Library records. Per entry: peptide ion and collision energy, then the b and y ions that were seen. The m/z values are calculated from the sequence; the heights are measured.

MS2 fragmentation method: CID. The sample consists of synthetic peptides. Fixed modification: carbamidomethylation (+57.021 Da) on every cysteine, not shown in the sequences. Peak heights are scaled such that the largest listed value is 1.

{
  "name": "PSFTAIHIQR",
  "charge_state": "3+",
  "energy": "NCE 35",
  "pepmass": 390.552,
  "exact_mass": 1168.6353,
  "peaks": {"838.489": [0.03, "y7"],"754.388": [0.01, "b7"],"737.442": [0.05, "y6"],"666.405": [0.07, "y5"],"617.329": [0.09, "b6"],"553.320": [0.28, "y4"],"536.799": [1.00, "y9^2"],"504.245": [0.11, "b5"],"498.269": [0.08, "b9^2"],"493.283": [0.69, "y8^2"],"433.208": [0.05, "b4"],"419.748": [0.25, "y7^2"],"416.262": [0.35, "y3"],"377.698": [0.21, "b7^2"],"369.224": [0.21, "y6^2"],"333.706": [0.09, "y5^2"],"332.160": [0.03, "b3"],"303.178": [0.13, "y2"],"277.164": [0.34, "y4^2"],"185.092": [0.14, "b2"],"175.119": [0.45, "y1"],"152.092": [0.01, "y2^2"]}
}

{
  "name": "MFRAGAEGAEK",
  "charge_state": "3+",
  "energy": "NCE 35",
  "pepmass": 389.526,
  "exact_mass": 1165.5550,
  "peaks": {"891.414": [0.01, "b9"],"820.377": [0.01, "b8"],"763.356": [0.01, "b7"],"732.352": [0.01, "y8"],"661.315": [0.01, "y7"],"634.313": [0.03, "b6"],"604.294": [0.01, "y6"],"563.276": [0.01, "b5"],"533.257": [0.04, "y5"],"518.265": [1.00, "y10^2"],"510.732": [0.39, "b10^2"],"506.254": [0.01, "b4"],"444.730": [0.26, "y9^2"],"435.217": [0.01, "b3"],"410.692": [0.01, "b8^2"],"404.214": [0.11, "y4"],"382.181": [0.03, "b7^2"],"366.680": [0.01, "y8^2"],"347.193": [0.02, "y3"],"331.161": [0.01, "y7^2"],"302.650": [0.01, "y6^2"],"282.142": [0.01, "b5^2"],"279.116": [0.04, "b2"],"276.155": [0.01, "y2"],"267.132": [0.01, "y5^2"],"253.631": [0.01, "b4^2"],"218.112": [0.01, "b3^2"],"202.611": [0.01, "y4^2"],"174.100": [0.01, "y3^2"],"147.113": [0.02, "y1"],"138.581": [0.01, "y2^2"]}
}

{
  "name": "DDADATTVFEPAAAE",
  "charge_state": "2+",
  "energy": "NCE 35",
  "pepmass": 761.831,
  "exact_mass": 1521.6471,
  "peaks": {"1375.601": [0.08, "b14"],"1304.564": [0.12, "b13"],"1292.600": [0.01, "y13"],"1233.527": [0.03, "b12"],"1221.563": [0.01, "y12"],"1162.490": [0.07, "b11"],"1106.536": [0.02, "y11"],"1065.437": [0.23, "b10"],"1035.499": [0.09, "y10"],"936.395": [0.39, "b9"],"934.452": [0.22, "y9"],"833.404": [0.24, "y8"],"789.326": [0.57, "b8"],"734.336": [1.00, "y7"],"690.258": [0.15, "b7"],"589.210": [0.13, "b6"],"587.267": [0.41, "y6"],"488.162": [0.05, "b5"],"458.225": [0.26, "y5"],"417.125": [0.02, "b4"],"361.172": [0.02, "y4"],"302.098": [0.02, "b3"],"290.135": [0.01, "y3"],"231.061": [0.01, "b2"],"219.098": [0.01, "y2"]}
}

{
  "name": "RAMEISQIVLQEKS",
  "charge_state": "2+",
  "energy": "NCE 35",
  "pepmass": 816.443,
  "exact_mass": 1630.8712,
  "peaks": {"1475.777": [0.01, "y13"],"1404.740": [0.01, "y12"],"1398.741": [0.49, "b12"],"1273.700": [0.01, "y11"],"1269.698": [0.51, "b11"],"1144.657": [0.06, "y10"],"1141.640": [0.80, "b10"],"1031.573": [0.06, "y9"],"1028.556": [1.00, "b9"],"944.541": [0.02, "y8"],"929.487": [0.52, "b8"],"816.483": [0.01, "y7"],"816.403": [0.01, "b7"],"763.922": [0.06, "b13^2"],"738.392": [0.01, "y13^2"],"703.398": [0.16, "y6"],"699.874": [0.21, "b12^2"],"688.345": [0.09, "b6"],"637.354": [0.01, "y11^2"],"635.353": [0.03, "b11^2"],"604.330": [0.22, "y5"],"601.313": [0.14, "b5"],"571.324": [0.03, "b10^2"],"516.290": [0.01, "y9^2"],"514.781": [0.10, "b9^2"],"491.246": [0.06, "y4"],"488.229": [0.12, "b4"],"465.247": [0.09, "b8^2"],"408.745": [0.01, "y7^2"],"408.705": [0.01, "b7^2"],"363.187": [0.04, "y3"],"359.186": [0.01, "b3"],"234.145": [0.01, "y2"],"228.146": [0.01, "b2"]}
}

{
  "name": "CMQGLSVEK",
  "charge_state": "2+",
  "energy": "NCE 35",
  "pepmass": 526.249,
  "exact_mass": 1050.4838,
  "peaks": {"905.386": [0.10, "b8"],"891.460": [0.05, "y8"],"776.343": [0.04, "b7"],"760.420": [1.00, "y7"],"677.275": [0.02, "b6"],"632.361": [0.81, "y6"],"590.242": [0.12, "b5"],"575.340": [0.09, "y5"],"477.158": [0.05, "b4"],"462.256": [0.53, "y4"],"446.234": [0.02, "y8^2"],"420.137": [0.29, "b3"],"380.714": [0.04, "y7^2"],"375.224": [0.07, "y3"],"292.078": [0.26, "b2"],"288.174": [0.01, "y5^2"],"276.155": [0.10, "y2"]}
}

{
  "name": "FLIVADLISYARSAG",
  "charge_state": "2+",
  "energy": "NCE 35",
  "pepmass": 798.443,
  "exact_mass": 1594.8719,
  "peaks": {"1449.810": [0.03, "b13"],"1448.811": [0.01, "y14"],"1362.778": [0.33, "b12"],"1335.727": [0.04, "y13"],"1222.643": [0.13, "y12"],"1206.677": [0.24, "b11"],"1135.640": [0.10, "b10"],"1123.574": [0.17, "y11"],"1052.537": [0.19, "y10"],"972.576": [0.40, "b9"],"937.510": [0.08, "y9"],"885.544": [0.56, "b8"],"824.426": [0.31, "y8"],"772.460": [0.32, "b7"],"760.927": [0.97, "b14^2"],"725.409": [0.84, "b13^2"],"724.909": [0.31, "y14^2"],"711.342": [1.00, "y7"],"681.893": [0.38, "b12^2"],"668.367": [0.10, "y13^2"],"659.376": [0.13, "b6"],"624.310": [0.57, "y6"],"611.825": [0.06, "y12^2"],"562.291": [0.01, "y11^2"],"544.349": [0.08, "b5"],"526.772": [0.01, "y10^2"],"473.312": [0.07, "b4"],"469.259": [0.01, "y9^2"],"461.247": [0.36, "y5"],"390.210": [0.30, "y4"],"374.244": [0.09, "b3"],"356.175": [0.01, "y7^2"],"261.160": [0.07, "b2"],"234.108": [0.03, "y3"]}
}